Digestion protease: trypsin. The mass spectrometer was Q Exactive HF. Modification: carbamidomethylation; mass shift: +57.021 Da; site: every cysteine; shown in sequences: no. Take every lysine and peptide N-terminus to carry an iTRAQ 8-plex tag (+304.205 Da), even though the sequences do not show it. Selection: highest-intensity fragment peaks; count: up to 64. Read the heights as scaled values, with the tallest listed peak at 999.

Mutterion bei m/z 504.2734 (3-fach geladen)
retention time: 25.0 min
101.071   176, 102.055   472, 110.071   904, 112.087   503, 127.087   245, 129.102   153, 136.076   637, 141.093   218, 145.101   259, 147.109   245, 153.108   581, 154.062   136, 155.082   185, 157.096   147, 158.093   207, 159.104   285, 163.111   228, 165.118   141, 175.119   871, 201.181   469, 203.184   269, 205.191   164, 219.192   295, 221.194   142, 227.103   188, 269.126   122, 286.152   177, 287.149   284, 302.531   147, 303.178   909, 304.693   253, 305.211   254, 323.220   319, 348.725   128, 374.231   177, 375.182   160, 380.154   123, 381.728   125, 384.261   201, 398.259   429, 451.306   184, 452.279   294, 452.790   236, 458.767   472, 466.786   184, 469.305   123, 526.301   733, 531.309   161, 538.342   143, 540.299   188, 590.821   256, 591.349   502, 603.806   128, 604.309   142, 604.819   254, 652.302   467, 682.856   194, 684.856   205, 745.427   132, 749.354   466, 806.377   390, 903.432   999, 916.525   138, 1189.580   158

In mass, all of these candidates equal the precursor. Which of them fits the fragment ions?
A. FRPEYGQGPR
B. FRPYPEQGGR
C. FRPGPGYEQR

C - FRPGPGYEQR. Number of matched b and y ions: 5 for A, 5 for B and 14 for C.

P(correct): 0.99
Fragment matches: 175.119 = y(1)+, 303.178 = y(2)+, 652.302 = y(5)+, 749.354 = y(6)+, 375.182 = y(6)++, 806.377 = y(7)+, 903.432 = y(8)+, 452.279 = b(1)+, 304.693 = b(2)++, 381.728 = b(4)++, 916.525 = b(6)+, 458.767 = b(6)++, 540.299 = b(7)++, 604.819 = b(8)++, 158.093 = y(1)-NH3+, 286.152 = y(2)-NH3+, 591.349 = b(2)-NH3+, 745.427 = b(4)-NH3+, 127.087 = internal PG-CO, 155.082 = internal PG, 101.071 = Q immonium, 102.055 = E immonium, 112.087 = R-NH3 immonium, 136.076 = Y immonium, 305.211 = whole tag